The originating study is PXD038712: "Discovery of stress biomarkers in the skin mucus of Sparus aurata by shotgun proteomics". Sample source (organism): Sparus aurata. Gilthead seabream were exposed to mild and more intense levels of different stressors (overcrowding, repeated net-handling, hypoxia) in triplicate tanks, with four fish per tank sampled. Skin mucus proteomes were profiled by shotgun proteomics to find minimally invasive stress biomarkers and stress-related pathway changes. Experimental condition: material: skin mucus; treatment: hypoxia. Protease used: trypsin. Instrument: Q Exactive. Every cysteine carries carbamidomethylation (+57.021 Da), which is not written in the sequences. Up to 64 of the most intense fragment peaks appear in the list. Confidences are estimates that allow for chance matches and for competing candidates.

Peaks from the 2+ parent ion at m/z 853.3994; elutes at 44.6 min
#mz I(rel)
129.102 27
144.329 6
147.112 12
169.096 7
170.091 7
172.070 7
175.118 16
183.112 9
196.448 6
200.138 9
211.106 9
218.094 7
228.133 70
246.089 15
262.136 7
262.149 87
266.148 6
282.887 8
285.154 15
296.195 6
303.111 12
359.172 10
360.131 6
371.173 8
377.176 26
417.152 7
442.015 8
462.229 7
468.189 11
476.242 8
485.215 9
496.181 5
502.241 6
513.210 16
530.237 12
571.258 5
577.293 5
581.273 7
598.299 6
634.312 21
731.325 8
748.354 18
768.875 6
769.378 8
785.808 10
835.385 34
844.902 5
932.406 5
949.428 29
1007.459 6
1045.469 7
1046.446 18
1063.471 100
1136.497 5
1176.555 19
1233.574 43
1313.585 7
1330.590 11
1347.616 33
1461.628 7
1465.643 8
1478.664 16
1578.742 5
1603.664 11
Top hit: INMNGINNSNGTVDSR
Reliability: confident, 99%
Mods: none
Explained intensity: 75%
Cleavages seen: 14 of 15
Protein's organism: Sparus aurata
Neutral mass: 1704.784 Da
Peak annotations: 175.118 is y1, 262.149 is y2, 377.176 is y3, 476.242 is y4, 577.293 is y5, 634.312 is y6, 748.354 is y7, 835.385 is y8, 949.428 is y9, 1063.471 is y10, 1176.555 is y11, 1233.574 is y12, 1347.616 is y13, 1478.664 is y14, 228.133 is b2, 359.172 is b3, 530.237 is b5, 731.325 is y7-NH3, 932.406 is y9-NH3, 1045.469 is y10-H2O, 1046.446 is y10-NH3, 1330.590 is y13-NH3, 1461.628 is y14-NH3, 211.106 is b2-NH3, 513.210 is b5-NH3, 200.138 is a2, 502.241 is a5, 172.070 is int NG, 218.094 is int NM-CO, 246.089 is int NM, 285.154 is int NGI, 303.111 is int MNG, 360.131 is int NMN, 417.152 is int NMNG